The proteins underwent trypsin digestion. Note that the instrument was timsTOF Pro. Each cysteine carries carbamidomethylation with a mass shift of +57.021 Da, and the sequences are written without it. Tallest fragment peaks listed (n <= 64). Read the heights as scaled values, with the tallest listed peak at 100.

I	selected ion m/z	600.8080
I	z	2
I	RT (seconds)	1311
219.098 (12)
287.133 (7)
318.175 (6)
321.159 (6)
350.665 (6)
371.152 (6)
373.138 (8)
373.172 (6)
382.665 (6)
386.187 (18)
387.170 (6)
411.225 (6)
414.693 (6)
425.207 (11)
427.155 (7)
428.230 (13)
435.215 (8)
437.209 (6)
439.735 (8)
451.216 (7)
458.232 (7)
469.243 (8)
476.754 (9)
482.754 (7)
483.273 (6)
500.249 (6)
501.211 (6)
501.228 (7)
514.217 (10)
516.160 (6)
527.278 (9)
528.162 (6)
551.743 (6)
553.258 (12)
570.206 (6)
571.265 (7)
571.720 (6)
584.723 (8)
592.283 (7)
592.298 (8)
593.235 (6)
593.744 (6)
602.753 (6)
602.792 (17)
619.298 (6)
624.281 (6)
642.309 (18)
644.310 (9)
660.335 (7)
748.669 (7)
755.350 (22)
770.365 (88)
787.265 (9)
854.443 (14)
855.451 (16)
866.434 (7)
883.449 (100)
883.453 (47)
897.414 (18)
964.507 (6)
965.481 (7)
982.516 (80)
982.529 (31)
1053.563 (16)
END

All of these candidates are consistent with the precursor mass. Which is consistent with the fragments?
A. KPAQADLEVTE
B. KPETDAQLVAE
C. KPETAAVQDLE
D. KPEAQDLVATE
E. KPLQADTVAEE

Answer: B, KPETDAQLVAE. Matched b and y ion counts: 3 for A, 8 for B, 2 for C, 3 for D and 2 for E.

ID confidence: confident
Fragment ions:
770.365: b7
982.516: b9
883.453: b8
642.309: b6
1053.563: b10
855.451: a8
219.098: y2
553.258: b5-H2O
514.217: internal-PETDA
527.278: b10²⁺
592.298: precursor-NH3²⁺
482.754: b9-H2O²⁺
571.265: b5
866.434: b8-NH3
965.481: b9-NH3
964.507: b9-H2O